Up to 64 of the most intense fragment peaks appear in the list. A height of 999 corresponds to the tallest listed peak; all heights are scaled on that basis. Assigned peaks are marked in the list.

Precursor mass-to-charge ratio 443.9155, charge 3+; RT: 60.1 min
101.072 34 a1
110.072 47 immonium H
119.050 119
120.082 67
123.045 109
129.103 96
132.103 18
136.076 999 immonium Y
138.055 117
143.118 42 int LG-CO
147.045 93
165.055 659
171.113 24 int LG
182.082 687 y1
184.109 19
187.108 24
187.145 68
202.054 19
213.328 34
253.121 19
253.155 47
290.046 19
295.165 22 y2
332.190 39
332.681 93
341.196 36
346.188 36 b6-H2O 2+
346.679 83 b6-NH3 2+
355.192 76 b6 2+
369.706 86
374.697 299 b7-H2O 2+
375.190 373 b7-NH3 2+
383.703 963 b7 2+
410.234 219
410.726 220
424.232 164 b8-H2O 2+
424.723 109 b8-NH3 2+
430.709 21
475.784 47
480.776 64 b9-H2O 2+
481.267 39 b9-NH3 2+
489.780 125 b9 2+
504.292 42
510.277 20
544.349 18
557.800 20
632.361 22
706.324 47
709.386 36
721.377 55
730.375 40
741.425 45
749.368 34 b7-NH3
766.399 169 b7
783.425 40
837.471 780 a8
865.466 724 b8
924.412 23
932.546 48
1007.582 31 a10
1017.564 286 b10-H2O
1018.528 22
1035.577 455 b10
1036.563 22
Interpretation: QTVRSHGVLGLY
Confidence: 99%
Alternatives: none
Chemical formula: C59H96N18O17 | From protein: Tricarboxylate transport protein, mitochondrial (SLC25A1, P53007) | Measured neutral mass: 1328.725 Da | Stretches of unproven order: Q1-H6

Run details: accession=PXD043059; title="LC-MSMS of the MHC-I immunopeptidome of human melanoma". Sample species: Homo sapiens. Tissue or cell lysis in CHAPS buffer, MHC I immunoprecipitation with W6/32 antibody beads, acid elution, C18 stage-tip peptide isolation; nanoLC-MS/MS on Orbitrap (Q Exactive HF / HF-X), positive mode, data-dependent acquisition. No protease was used to prepare these peptides.